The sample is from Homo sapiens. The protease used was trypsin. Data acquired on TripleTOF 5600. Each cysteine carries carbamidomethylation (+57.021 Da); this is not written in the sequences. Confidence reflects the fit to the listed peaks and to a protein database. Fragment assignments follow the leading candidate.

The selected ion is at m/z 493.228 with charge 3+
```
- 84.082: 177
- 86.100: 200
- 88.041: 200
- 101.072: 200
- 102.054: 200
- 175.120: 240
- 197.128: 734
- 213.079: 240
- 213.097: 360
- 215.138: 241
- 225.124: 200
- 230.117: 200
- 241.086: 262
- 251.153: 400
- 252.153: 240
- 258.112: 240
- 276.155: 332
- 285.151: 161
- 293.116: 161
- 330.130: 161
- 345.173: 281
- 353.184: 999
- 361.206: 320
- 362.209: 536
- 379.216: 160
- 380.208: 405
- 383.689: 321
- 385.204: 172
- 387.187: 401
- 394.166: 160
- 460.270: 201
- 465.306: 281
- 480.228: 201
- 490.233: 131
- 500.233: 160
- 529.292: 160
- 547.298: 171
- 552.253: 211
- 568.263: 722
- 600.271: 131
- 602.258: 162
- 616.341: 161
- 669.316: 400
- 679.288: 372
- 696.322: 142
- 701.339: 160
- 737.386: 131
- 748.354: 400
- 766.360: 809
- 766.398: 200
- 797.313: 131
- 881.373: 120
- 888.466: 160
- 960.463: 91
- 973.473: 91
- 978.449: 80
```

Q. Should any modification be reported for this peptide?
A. Negative.

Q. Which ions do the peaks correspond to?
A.
101.072  imm(Q)
102.054  a(1)
215.138  a(2)
225.124  b(2)-H2O
276.155  y(2)
353.184  b(3)-H2O
383.689  y(6)^2
387.187  y(3)-H2O
500.233  b(4)
568.263  y(4)
669.316  y(5)
748.354  y(6)-H2O
766.360  y(6)
881.373  y(7)
978.449  y(8)

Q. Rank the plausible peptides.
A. EIQEPDPTYEEK [firm, 99%]

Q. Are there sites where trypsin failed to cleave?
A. No, none.

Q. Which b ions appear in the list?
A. b4.

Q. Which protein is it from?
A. SWI/SNF-related matrix-associated actin-dependent regulator of chromatin subfamily A member 5 (SMARCA5, O60264), residues 72 to 83.